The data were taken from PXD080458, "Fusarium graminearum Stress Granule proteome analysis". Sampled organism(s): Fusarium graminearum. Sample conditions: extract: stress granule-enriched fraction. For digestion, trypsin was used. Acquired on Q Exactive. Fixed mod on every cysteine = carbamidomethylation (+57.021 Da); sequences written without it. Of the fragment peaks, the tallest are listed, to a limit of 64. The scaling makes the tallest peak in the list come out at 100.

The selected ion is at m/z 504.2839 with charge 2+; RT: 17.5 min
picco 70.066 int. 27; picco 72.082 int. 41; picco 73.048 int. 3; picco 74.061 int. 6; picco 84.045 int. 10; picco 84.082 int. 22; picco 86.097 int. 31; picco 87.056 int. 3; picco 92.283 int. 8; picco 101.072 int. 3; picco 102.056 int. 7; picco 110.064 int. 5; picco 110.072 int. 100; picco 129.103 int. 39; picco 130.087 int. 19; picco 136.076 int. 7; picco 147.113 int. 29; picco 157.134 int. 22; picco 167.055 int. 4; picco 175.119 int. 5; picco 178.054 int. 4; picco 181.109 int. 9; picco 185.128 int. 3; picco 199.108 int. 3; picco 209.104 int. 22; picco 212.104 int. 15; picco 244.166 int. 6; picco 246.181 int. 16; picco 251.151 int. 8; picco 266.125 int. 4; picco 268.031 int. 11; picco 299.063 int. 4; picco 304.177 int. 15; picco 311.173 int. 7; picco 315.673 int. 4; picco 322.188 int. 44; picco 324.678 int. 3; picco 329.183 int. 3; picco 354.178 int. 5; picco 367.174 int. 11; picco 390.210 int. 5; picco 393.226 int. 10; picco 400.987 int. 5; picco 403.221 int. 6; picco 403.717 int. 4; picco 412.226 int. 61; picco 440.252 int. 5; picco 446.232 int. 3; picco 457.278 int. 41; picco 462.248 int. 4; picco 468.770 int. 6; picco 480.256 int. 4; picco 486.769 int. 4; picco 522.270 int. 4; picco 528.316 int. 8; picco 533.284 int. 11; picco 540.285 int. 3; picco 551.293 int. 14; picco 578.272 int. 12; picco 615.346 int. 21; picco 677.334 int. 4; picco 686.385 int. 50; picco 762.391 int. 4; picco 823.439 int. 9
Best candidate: ALHASAPNVK
P(correct): 0.99
Calculated monoisotopic mass: 1006.5560 Da
Bonds covered: 9 of 9
Annotation: imm P 70.07, imm V 72.08, imm K-NH3 84.08, imm L/I 86.10, imm N 87.06, imm H 110.07, y1-H2O+ 129.10, y1-NH3+ 130.09, y1+ 147.11, a2+ 157.13, internal HA-CO 181.11, b2+ 185.13, internal HA 209.10, internal PN 212.10, y2+ 246.18, internal LH 251.15, b3-H2O+ 304.18, internal PNV 311.17, b7-H2O++ 315.67, b3+ 322.19, b7++ 324.68, internal HASA 367.17, b4+ 393.23, y8-H2O++ 403.22, y8-NH3++ 403.72, y8++ 412.23, y4-NH3+ 440.25, y4+ 457.28, b5-H2O+ 462.25, y9++ 468.77, b5+ 480.26, y5+ 528.32, b6-H2O+ 533.28, b6+ 551.29, y6+ 615.35, y7+ 686.39, b8+ 762.39, y8+ 823.44